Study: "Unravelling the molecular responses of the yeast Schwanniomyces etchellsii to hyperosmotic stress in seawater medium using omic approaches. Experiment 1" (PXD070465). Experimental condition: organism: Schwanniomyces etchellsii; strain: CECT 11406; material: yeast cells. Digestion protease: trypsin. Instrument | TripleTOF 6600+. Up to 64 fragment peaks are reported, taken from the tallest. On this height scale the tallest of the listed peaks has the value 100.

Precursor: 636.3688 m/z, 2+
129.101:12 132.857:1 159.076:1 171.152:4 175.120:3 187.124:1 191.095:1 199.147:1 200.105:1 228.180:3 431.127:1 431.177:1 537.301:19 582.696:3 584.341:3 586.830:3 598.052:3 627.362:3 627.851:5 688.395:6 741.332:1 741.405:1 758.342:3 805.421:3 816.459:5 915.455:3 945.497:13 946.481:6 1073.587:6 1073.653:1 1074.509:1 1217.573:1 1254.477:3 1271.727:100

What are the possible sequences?
VVKEQIELSAR [0.99]

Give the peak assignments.
171.15: a2
175.12: y1
199.15: b2
537.30: y9^2
584.34: b5
586.83: y10^2
627.36: parent-18^2
627.85: parent-17^2
688.40: y6
816.46: y7
945.50: y8
1073.59: y9
1271.73: parent

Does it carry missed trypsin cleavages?
1 (after K3).